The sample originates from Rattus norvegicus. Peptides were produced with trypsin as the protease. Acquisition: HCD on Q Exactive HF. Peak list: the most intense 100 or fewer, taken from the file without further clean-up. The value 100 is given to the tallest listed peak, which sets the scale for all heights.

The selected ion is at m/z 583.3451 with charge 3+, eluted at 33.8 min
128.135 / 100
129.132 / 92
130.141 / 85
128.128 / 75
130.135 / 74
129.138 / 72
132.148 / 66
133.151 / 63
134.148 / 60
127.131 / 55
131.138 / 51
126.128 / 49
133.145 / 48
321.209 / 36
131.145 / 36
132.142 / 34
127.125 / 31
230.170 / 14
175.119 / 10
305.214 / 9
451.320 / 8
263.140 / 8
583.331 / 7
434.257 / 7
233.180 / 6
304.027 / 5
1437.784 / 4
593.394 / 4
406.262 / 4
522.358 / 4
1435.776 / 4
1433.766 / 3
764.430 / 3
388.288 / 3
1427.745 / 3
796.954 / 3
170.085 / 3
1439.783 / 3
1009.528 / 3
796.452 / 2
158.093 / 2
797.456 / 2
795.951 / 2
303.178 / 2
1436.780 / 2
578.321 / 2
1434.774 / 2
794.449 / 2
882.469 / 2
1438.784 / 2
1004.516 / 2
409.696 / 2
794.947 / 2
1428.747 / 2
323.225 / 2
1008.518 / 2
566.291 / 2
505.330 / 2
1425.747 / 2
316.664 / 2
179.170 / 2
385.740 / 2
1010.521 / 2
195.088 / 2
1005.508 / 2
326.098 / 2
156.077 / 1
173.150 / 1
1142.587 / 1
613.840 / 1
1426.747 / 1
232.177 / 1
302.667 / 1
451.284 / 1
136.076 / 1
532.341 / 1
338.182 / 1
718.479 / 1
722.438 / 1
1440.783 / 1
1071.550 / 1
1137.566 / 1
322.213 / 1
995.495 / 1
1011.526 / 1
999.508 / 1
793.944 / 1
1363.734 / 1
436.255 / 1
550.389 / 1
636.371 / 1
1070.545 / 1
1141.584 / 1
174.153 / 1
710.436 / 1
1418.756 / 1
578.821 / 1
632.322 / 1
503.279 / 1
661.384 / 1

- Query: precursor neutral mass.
  That works out to 1747.013 Da: (m/z − 1.00728) × 3.

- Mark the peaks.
  y1 +K(+304.21) at 451.320, y2 +A at 522.358, y3 +A at 593.394, y4 +E at 722.438, y5 +C(+57.02) at 882.469, b1 +(+304.21)-E at 434.257, b4++ +K(+304.21)C(+57.02)E at 578.321, b5++ +A at 613.840, y2-NH3 at 505.330, a1 at 406.262, tag ion at 305.214, reporter ion at 126.128, reporter ion at 127.125, reporter ion at 127.131, reporter ion at 128.128, reporter ion at 128.135, reporter ion at 129.132, reporter ion at 129.138, reporter ion at 130.135, reporter ion at 130.141, reporter ion at 131.138, reporter ion at 131.145, reporter ion at 132.142, reporter ion at 132.148, reporter ion at 133.145, reporter ion at 133.151, reporter ion at 134.148, b4++ M+1 at 578.821

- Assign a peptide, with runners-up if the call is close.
  (+304.21)-EK(+304.21)C(+57.02)EAAK(+304.21), probability 99%

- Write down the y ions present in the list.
  y1, y2, y3, y4 and y5.

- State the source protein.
  Vigilin (Hdlbp, Q9Z1A6), residues 958 to 964.